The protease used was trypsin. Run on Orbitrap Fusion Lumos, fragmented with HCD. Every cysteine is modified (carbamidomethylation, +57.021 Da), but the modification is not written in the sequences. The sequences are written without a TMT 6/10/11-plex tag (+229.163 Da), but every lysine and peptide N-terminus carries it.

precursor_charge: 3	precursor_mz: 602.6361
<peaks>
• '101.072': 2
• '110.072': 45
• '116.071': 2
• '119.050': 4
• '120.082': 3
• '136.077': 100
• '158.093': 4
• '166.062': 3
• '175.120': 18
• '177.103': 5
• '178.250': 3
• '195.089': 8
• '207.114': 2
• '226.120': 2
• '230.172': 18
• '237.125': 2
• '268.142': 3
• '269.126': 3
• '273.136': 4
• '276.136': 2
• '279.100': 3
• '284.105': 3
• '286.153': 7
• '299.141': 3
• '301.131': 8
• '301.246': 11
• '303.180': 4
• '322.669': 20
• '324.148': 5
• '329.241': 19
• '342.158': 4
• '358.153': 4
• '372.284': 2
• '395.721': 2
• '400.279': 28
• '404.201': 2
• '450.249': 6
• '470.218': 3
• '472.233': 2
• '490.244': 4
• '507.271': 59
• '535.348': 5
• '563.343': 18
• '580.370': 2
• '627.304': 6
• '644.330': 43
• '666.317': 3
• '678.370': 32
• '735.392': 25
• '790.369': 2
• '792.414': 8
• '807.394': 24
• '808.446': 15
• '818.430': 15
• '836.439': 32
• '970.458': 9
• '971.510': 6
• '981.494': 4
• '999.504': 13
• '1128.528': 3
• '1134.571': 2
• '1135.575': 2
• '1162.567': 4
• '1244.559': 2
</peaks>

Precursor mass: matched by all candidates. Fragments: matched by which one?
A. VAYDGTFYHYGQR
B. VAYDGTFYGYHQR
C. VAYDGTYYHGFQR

C, that is, VAYDGTYYHGFQR. b and y ions matched: 10 for A, 10 for B and 18 for C.

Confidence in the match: very strong, 99%
Explained peaks: {"y1": 175.120, "y2": 303.180, "y3": 450.249, "y4": 507.271, "y5": 644.330, "y5²⁺": 322.669, "y6": 807.394, "y6²⁺": 404.201, "y7": 970.458, "y9": 1128.528, "b1": 329.241, "b2": 400.279, "b3": 563.343, "b4": 678.370, "b5": 735.392, "b6": 836.439, "b7": 999.504, "b8": 1162.567, "y1-NH3": 158.093, "y2-NH3": 286.153, "y4-NH3": 490.244, "y5-NH3": 627.304, "y6-NH3": 790.369, "b6-H2O": 818.430, "b7-H2O": 981.494, "a1": 301.246, "a2": 372.284, "a3": 535.348, "a6": 808.446, "a7": 971.510, "a8": 1134.571, "int. HG": 195.089, "int. YH-CO": 273.136, "int. FQ": 276.136, "int. YD": 279.100, "int. YH": 301.131, "int. HGF": 342.158, "int. YHG": 358.153, "int. HGFQ": 470.218, "immonium Q": 101.072, "immonium H": 110.072, "immonium F": 120.082, "immonium Y": 136.077, "cleaved tag": 230.172, "a8+i": 1135.575}